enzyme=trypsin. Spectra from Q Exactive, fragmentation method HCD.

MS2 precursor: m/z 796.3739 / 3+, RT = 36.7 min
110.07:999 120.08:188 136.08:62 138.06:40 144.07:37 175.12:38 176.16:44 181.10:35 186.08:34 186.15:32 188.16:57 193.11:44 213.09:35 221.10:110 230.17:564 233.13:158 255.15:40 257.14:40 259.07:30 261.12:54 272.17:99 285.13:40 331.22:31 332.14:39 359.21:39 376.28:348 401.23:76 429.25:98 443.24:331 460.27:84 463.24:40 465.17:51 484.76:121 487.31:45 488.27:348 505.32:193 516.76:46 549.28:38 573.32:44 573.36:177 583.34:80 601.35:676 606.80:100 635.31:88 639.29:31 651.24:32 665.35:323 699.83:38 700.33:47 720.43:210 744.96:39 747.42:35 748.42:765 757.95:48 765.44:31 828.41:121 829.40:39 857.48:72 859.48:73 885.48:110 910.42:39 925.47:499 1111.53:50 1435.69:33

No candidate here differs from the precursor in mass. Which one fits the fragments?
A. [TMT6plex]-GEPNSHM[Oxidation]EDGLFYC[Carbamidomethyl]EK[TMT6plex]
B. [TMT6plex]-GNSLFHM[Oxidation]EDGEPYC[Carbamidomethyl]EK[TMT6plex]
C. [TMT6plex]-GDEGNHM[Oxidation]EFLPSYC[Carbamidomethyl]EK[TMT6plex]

Best fit: B

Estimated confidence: 99%
Peak annotations:
- imm(H), 110.07
- b5+, 748.42
- b4+, 601.35
- cleaved tag, 230.17
- y5+, 925.47
- y1+, 376.28
- b3+, 488.27
- b6++, 443.24
- y3+, 665.35
- a5+, 720.43
- y2+, 505.32
- imm(F), 120.08
- a4+, 573.36
- internal-PY-CO, 233.13
- y4+, 828.41
- b6+, 885.48
- a3+, 460.27
- b4-H2O+, 583.34
- b2+, 401.23
- a6+, 857.48
- imm(Y), 136.08
- internal-PY, 261.12
- y7+, 1111.53
- b7++, 516.76
- y2-H2O+, 487.31
- y5++, 463.24
- internal-FH, 285.13
- internal-FH-CO, 257.14